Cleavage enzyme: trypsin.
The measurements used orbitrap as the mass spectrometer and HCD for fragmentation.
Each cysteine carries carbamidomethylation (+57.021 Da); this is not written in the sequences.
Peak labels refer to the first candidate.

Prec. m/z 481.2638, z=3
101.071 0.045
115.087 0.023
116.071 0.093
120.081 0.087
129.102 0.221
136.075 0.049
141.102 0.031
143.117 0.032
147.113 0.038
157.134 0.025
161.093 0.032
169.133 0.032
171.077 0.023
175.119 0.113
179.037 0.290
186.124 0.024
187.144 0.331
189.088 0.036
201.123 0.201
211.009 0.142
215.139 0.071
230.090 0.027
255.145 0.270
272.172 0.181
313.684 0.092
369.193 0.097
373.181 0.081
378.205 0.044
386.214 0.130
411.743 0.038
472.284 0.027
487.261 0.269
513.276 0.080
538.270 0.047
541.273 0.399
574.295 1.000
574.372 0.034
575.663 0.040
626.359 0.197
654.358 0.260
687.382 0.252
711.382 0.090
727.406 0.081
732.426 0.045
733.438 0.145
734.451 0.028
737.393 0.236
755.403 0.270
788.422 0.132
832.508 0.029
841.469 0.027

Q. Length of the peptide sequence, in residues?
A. Residues: 13.

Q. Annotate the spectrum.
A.
175.119: y1
187.144: int. IT-CO
189.088: a2
201.123: int. IS
215.139: int. IT
255.145: y2-NH3
272.172: y2
373.181: b3
378.205: b7++
386.214: y3
487.261: y4
513.276: a5
541.273: b5
574.295: y5
626.359: a6
654.358: b6
687.382: y6
727.406: a7
737.393: b7-H2O
755.403: b7
788.422: y7

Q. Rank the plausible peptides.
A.
1) TDRPAITISTNPR (firm, 99%)

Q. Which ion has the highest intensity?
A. Peak m/z 574.295 -> y5: the last 5 residues (STNPR), charge 1+.